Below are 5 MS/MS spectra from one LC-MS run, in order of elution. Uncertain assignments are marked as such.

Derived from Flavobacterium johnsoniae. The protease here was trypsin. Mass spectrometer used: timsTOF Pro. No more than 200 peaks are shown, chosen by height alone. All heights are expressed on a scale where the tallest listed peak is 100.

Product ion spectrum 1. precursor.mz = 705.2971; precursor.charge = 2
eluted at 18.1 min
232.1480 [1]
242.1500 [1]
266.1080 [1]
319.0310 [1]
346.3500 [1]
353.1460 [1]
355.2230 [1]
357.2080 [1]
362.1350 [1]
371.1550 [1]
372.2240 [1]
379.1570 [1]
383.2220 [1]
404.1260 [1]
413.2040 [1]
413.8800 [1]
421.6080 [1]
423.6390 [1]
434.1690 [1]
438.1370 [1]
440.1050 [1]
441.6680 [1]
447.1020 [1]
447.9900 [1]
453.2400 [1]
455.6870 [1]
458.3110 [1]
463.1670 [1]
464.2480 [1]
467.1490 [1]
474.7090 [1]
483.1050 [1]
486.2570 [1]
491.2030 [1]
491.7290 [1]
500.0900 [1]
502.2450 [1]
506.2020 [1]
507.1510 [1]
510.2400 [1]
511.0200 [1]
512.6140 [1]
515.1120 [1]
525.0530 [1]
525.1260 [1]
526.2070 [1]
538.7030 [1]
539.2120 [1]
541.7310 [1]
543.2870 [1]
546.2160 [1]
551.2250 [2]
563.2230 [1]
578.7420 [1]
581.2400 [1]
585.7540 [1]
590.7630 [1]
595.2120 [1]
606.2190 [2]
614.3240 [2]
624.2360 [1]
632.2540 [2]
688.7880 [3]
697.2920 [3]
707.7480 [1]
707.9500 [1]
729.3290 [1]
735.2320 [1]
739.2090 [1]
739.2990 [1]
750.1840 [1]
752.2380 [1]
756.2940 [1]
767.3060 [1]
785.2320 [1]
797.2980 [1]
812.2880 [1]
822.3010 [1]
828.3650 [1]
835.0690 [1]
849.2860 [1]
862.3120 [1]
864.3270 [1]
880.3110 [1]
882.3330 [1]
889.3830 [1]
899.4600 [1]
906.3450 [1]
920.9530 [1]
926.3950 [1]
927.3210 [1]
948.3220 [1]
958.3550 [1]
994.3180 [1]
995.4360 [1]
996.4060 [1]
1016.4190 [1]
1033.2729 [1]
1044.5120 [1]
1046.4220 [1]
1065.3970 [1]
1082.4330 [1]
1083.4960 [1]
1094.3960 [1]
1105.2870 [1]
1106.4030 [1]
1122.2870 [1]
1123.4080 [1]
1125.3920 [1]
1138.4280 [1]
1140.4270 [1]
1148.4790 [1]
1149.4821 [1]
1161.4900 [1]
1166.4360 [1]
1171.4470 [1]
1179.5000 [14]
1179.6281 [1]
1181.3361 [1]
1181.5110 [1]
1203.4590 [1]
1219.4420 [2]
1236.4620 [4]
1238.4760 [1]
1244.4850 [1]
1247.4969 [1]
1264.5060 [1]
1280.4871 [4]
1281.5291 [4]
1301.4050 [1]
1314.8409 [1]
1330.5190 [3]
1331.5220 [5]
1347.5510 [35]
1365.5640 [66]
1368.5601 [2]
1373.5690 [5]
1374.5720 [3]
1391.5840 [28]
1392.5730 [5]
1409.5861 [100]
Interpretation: ETPSLDDAGNQPK with a calcium ion in place of two protons (+37.947 Da) (unlocalised) (prob. 40%)
What each peak is:
- precursor, 1409.5861
- y11, 1179.5000
- y6, 614.3240
- y12-17^2, 632.2540
- y11-18^2, 581.2400
- y10^2, 541.7310
- y5, 543.2870
- y7, 767.3060
- b11, 1166.4360
- y10, 1082.4330
- y8^2, 441.6680
- a11, 1138.4280
- y8-18, 864.3270
- y10-17, 1065.3970
- y8, 882.3330
- b8-18, 849.2860
- y11-18, 1161.4900
- y3, 372.2240

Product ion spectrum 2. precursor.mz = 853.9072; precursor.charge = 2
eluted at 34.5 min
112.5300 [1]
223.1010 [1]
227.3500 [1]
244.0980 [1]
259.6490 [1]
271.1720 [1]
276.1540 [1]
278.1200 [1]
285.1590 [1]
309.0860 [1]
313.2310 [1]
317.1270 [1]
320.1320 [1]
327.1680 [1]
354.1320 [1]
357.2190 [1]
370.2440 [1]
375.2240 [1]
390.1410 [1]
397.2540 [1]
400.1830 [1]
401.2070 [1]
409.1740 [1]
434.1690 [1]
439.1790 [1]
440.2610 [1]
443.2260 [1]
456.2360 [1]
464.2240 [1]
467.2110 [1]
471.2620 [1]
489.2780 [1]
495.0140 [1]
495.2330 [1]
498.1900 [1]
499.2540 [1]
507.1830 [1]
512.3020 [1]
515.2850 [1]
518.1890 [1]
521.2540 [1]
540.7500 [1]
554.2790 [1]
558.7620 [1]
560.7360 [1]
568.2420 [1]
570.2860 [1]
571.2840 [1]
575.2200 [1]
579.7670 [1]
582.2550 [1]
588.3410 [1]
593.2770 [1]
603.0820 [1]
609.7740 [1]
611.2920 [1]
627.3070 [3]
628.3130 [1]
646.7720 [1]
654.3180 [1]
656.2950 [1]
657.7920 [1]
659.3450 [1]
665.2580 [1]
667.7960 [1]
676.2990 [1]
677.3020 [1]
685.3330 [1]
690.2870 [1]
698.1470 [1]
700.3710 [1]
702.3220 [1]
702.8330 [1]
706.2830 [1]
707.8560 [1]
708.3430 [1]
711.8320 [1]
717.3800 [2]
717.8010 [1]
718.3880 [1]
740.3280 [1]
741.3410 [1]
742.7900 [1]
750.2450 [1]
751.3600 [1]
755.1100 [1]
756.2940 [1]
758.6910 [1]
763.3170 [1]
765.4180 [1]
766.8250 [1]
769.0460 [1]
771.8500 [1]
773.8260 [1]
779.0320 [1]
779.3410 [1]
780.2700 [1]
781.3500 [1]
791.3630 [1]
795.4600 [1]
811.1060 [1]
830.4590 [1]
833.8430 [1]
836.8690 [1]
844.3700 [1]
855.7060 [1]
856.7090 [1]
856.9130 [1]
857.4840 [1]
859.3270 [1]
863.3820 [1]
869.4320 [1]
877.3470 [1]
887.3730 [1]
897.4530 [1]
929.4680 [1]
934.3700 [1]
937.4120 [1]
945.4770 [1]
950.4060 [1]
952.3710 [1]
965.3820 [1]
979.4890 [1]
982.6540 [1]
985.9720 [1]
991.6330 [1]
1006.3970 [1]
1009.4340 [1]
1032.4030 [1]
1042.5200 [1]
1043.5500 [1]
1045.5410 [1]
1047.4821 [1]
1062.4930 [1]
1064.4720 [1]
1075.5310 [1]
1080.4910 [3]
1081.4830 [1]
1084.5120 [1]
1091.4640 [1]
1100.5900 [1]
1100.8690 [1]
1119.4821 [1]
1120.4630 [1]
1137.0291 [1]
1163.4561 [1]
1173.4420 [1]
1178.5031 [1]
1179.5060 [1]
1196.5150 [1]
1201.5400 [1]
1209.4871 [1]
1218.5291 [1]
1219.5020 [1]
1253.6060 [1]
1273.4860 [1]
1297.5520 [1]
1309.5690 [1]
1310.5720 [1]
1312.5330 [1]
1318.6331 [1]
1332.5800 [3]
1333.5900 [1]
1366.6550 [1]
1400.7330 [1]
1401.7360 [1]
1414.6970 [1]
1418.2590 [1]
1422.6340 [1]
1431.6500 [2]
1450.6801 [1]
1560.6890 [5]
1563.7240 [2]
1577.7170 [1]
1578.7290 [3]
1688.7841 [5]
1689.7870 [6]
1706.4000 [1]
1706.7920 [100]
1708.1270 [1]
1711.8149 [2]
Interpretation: GAVGINDPDIEVNVEK + a potassium ion in place of a proton (+37.956 Da) (site open) (prob. 90%)
Organism: Flavobacterium johnsoniae
What each peak is:
- precursor, 1706.7920
- b15, 1560.6890
- y9, 1080.4910
- b7, 627.3070
- y14, 1578.7290
- b13, 1332.5800
- y6, 717.3800
- b14, 1431.6500
- y7, 830.4590
- y5, 588.3410
- y13^2, 740.3280
- b13 iso1, 1333.5900
- y9-18, 1062.4930
- b9, 877.3470
- y6 iso1, 718.3880
- y2, 276.1540
- b7 iso1, 628.3130
- y9^2, 540.7500
- y12, 1422.6340
- y11, 1309.5690
- y12-18^2, 702.8330
- b9-18, 859.3270
- y14-17^2, 781.3500
- y12^2, 711.8320
- y10-17, 1178.5031
- y11-17^2, 646.7720
- y11 iso1, 1310.5720
- y10-17 iso1, 1179.5060
- y4-18, 471.2620
- b4, 285.1590
- y3, 375.2240
- b11, 1119.4821
- b12, 1218.5291

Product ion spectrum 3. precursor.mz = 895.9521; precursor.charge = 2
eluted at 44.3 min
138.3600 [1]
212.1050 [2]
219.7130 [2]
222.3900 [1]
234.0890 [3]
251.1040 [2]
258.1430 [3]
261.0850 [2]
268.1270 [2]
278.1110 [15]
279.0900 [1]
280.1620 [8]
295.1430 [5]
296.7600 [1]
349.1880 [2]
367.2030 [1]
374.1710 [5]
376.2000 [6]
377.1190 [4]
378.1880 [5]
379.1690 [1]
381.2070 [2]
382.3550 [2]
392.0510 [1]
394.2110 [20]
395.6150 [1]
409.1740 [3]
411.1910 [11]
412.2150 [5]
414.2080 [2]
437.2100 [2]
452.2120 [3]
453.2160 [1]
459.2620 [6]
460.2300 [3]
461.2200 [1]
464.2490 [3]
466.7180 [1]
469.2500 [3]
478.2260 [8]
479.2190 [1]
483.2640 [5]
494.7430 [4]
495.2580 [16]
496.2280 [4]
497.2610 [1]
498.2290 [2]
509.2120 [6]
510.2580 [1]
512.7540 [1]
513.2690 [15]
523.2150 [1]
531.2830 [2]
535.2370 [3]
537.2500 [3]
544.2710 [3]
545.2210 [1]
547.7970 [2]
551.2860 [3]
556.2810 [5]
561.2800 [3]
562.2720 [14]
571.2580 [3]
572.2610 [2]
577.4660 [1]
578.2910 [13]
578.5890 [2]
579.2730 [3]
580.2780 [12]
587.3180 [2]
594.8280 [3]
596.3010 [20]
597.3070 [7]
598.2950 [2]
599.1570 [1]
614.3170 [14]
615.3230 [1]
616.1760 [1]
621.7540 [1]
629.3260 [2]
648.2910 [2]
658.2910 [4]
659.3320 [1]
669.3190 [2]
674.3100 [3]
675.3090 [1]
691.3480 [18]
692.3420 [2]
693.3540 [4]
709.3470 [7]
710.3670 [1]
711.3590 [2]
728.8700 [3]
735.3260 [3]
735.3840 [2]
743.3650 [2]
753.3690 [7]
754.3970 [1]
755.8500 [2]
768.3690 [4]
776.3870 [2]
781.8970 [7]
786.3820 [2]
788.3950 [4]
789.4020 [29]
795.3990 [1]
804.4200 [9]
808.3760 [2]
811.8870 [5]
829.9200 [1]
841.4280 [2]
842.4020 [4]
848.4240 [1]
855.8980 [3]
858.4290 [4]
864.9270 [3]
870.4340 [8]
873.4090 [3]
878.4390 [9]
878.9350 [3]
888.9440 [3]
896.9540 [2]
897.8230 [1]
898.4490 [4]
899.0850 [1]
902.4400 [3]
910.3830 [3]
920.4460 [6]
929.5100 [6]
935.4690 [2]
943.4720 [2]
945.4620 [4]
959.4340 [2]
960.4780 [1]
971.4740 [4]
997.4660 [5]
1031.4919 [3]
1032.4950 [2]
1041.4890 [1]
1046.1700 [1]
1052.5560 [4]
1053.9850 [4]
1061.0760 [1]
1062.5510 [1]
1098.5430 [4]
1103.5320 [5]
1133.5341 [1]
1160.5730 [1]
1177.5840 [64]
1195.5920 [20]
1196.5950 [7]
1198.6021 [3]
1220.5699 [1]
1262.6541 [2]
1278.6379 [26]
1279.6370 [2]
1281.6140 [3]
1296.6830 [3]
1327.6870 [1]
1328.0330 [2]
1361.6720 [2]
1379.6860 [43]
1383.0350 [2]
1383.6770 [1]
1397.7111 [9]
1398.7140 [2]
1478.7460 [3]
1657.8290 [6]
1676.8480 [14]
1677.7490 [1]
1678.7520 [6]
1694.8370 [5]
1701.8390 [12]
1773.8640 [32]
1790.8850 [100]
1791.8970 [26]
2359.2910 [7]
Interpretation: no peptide assigned

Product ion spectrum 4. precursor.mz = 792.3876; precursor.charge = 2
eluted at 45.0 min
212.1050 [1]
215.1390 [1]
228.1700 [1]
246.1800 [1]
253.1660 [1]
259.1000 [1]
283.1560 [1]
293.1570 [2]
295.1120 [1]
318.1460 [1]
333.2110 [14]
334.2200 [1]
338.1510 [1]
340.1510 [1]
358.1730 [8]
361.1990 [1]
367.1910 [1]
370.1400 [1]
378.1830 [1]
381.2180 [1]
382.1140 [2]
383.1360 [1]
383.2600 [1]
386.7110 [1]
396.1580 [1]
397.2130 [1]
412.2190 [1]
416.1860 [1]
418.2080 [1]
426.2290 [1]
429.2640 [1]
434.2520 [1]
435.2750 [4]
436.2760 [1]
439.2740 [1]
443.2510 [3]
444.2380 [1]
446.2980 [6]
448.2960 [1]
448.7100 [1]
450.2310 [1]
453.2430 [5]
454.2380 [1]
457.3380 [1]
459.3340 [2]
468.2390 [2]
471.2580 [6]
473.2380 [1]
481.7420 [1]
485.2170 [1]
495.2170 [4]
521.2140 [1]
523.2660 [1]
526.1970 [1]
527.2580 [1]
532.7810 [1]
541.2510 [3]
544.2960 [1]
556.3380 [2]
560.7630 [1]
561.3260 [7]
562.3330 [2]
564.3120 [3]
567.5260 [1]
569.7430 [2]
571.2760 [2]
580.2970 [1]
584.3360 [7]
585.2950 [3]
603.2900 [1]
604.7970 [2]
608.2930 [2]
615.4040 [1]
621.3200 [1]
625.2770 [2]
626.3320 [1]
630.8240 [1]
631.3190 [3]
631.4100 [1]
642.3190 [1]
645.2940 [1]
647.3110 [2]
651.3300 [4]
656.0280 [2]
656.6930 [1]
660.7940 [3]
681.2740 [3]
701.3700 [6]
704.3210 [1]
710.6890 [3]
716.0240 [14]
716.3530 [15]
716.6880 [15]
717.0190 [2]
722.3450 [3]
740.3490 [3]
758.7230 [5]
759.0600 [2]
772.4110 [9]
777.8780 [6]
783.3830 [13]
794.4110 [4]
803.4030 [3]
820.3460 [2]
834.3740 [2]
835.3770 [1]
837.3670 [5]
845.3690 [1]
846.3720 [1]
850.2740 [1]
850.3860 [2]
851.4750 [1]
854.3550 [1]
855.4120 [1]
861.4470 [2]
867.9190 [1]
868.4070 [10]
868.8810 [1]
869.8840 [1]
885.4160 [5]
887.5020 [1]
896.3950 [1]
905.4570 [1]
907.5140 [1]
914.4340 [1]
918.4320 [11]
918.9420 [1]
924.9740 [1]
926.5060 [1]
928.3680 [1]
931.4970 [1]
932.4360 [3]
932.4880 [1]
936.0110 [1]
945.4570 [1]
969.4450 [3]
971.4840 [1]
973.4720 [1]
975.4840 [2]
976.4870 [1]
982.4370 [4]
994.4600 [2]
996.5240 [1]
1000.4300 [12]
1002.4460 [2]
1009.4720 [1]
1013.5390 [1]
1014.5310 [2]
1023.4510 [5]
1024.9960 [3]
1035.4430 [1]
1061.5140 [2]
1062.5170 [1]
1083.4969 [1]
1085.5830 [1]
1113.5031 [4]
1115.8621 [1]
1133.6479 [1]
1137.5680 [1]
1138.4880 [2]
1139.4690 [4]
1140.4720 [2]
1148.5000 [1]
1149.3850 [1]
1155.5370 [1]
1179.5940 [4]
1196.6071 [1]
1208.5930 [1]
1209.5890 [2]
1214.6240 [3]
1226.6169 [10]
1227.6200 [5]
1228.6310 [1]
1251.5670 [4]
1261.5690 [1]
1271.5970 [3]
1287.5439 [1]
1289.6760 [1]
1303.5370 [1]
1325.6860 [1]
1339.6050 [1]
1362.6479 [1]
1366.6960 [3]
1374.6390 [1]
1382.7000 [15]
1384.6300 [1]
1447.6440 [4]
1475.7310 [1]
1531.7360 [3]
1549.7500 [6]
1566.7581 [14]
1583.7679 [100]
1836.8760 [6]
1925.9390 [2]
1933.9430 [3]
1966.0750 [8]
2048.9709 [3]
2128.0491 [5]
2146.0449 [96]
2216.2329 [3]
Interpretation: SNGVILDNWDLSVK with an aluminium ion in place of three protons (+23.958 Da); the site is not settled (prob. 90%)
Organism: Flavobacterium johnsoniae
What each peak is:
- precursor, 1583.7679
- y12, 1382.7000
- y3, 333.2110
- precursor-18^2, 783.3830
- y8, 1000.4300
- y10, 1226.6169
- b4, 358.1730
- b6, 584.3360
- y5, 561.3260
- b5, 471.2580
- y4, 446.2980
- y10 iso1, 1227.6200
- b9, 1023.4510
- b8, 837.3670
- b5-18, 453.2430
- y9, 1113.5031
- y8-18, 982.4370
- b11, 1251.5670
- y13-17^2, 740.3490
- b10, 1138.4880
- y10-17, 1209.5890
- y5 iso1, 562.3330
- y10-18^2, 604.7970
- b8-17, 820.3460
- y7, 861.4470
- y5-17, 544.2960
- b3, 259.1000
- y4-17, 429.2640
- y10-18, 1208.5930
- b5-17, 454.2380
- y10 iso2, 1228.6310
- y11, 1325.6860
- y2, 246.1800
- y2-18, 228.1700

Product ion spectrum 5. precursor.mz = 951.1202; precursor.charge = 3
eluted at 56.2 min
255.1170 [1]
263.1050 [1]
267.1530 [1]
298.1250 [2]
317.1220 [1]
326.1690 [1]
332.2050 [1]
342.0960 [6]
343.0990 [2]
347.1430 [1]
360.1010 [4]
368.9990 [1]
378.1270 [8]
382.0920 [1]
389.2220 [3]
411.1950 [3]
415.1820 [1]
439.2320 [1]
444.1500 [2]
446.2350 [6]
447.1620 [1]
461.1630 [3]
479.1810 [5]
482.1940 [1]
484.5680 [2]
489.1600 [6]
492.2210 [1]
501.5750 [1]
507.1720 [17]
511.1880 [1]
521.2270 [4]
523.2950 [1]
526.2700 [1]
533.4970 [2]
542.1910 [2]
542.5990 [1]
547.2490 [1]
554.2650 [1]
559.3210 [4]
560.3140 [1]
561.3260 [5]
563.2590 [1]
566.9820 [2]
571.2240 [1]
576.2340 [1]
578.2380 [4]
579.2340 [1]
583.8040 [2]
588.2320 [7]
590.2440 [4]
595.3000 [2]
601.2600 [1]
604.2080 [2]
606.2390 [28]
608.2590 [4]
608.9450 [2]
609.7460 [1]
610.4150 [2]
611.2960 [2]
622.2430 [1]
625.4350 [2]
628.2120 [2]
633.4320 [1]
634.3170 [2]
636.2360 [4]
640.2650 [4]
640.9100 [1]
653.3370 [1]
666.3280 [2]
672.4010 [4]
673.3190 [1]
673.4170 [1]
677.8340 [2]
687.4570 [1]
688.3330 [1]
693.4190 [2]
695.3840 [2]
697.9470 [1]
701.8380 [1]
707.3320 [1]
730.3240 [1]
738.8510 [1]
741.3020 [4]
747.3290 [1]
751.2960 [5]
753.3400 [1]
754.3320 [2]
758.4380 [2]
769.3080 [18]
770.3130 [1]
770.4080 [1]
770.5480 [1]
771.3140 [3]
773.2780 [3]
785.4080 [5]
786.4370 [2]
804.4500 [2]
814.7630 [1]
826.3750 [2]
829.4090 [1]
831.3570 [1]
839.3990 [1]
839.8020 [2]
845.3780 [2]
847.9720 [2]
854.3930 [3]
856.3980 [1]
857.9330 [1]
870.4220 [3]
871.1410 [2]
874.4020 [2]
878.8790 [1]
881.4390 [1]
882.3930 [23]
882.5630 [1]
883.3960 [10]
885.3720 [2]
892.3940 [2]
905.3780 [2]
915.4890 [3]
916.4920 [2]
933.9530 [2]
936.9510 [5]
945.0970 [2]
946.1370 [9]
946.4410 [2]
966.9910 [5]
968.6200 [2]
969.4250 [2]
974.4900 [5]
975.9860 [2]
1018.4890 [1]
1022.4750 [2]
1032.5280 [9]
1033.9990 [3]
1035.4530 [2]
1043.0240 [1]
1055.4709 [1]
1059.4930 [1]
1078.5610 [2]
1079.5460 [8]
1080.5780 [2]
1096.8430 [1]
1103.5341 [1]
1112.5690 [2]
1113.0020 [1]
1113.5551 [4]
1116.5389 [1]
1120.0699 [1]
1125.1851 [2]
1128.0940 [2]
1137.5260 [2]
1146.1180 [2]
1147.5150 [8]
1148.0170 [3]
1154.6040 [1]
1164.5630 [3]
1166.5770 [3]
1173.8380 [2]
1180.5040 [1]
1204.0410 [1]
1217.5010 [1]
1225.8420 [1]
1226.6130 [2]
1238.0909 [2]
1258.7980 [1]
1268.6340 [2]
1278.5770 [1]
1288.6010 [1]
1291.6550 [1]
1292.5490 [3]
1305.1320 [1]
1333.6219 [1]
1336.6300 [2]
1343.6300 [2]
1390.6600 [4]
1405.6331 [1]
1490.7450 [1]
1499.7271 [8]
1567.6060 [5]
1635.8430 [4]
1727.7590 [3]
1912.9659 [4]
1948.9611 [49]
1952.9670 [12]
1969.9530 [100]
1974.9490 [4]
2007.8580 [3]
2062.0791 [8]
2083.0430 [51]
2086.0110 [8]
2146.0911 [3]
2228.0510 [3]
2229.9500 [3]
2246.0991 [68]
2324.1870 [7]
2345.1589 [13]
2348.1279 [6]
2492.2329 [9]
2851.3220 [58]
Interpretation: EDDFVYLPTDPLASTSYENILGGNAK, carrying a sodium ion in place of a proton (+21.982 Da) at an undetermined site (prob. 90%)
Organism: Flavobacterium johnsoniae
What each peak is:
- y19, 1969.9530
- y21, 2246.0991
- precursor, 2851.3220
- y20, 2083.0430
- b5, 606.2390
- b7, 882.3930
- b6, 769.3080
- b4, 507.1720
- y22, 2345.1589
- b7 iso1, 883.3960
- y23, 2492.2329
- int(DDF), 378.1270
- b5-18, 588.2320
- b3-18, 342.0960
- y5, 446.2350
- b4-18, 489.1600
- a4, 479.1810
- b6-18, 751.2960
- y18^2, 936.9510
- y7, 672.4010
- b3, 360.1010
- y6, 559.3210
- y21-18, 2228.0510
- y9, 915.4890
- y22-17^2, 1164.5630
- a7, 854.3930
- y4, 389.2220
- y9 iso1, 916.4920
- precursor-18^3, 945.0970
- y13-17, 1336.6300
- y10, 1078.5610
- b3-18 iso1, 343.0990
- y8, 786.4370
- y23-17^2, 1238.0909
- int(FVYL), 523.2950
- b6 iso1, 770.3130
- int(DF), 263.1050
- b10, 1217.5010